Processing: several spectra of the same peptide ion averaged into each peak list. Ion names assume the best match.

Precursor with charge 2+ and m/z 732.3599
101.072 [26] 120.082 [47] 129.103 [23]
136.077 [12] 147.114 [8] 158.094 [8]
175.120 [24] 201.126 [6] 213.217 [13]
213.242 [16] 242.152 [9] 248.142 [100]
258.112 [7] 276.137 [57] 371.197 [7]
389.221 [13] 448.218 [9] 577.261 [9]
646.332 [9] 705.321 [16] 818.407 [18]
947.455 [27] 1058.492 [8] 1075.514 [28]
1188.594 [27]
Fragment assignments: 175.120: y1 +R | 448.218: y4 +ASD | 577.261: y5 +E | 705.321: y6 +Q | 818.407: y7 +L | 947.455: y8 +E | 1075.514: y9 +Q | 1188.594: y10 +L | 276.137: b2 +(cam)-AF | 389.221: b3 +L | 158.094: y1-NH3 | 1058.492: y9-NH3 | 101.072: a1 | 248.142: a2 | 242.152: internal LQ | 258.112: internal QE | 371.197: internal LQE | 120.082: imm. F
Peptide: (cam)-AFLQELQEASDR
ID confidence: 0.99
Next best: n/a
Calculated monoisotopic mass: 1462.7052 Da
Intensity explained: 84%
Protein match: L-asparaginase 1 (ansA, P0A962)
Protein positions: 252-263
Species: Escherichia coli

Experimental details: Origin (species): Escherichia coli. Method used for fragmentation: HCD.